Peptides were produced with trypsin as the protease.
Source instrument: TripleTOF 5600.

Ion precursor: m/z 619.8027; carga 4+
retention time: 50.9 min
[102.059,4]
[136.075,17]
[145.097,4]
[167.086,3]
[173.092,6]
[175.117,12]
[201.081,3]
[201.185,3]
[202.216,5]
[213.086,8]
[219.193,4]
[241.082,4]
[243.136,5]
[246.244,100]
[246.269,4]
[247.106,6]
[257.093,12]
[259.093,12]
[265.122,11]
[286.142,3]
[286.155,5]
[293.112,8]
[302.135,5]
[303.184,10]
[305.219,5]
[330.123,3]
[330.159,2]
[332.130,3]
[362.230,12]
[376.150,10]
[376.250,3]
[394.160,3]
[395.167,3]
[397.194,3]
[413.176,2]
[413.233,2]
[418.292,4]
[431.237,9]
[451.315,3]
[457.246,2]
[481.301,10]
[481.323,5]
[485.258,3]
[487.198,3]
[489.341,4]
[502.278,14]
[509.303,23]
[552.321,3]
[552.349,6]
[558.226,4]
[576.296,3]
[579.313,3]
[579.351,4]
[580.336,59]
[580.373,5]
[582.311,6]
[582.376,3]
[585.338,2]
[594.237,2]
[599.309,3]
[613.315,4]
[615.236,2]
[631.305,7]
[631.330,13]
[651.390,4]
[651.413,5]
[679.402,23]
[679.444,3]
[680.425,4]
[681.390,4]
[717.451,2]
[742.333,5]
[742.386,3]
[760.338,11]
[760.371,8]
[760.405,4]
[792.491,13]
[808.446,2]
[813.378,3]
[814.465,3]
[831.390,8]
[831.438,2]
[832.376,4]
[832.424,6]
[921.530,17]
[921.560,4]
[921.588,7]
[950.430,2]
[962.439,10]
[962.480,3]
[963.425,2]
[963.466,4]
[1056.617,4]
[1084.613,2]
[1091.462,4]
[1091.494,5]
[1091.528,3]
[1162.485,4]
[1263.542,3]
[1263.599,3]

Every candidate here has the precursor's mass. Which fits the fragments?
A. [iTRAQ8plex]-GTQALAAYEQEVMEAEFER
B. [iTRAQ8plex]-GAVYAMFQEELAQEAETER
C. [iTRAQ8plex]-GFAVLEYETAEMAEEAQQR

It is C, [iTRAQ8plex]-GFAVLEYETAEMAEEAQQR.

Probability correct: 99%
Fragment ions: imm. Y = 136.075; y1+ = 175.117; y2-NH3+ = 286.155; internal-ETA = 302.135; b1+ = 362.230; internal-YET-H2O = 376.150; internal-YET = 394.160; y3+ = 431.237; a2+ = 481.301; y4+ = 502.278; b2+ = 509.303; a3+ = 552.349; b3+ = 580.336; y5-H2O+ = 613.315; y5+ = 631.305; a4+ = 651.413; b4+ = 679.402; y6+ = 760.371; b5+ = 792.491; y7-H2O+ = 813.378; y7+ = 831.390; b6+ = 921.530; y8+ = 962.439; b7+ = 1084.613; y9+ = 1091.494; y11+ = 1263.542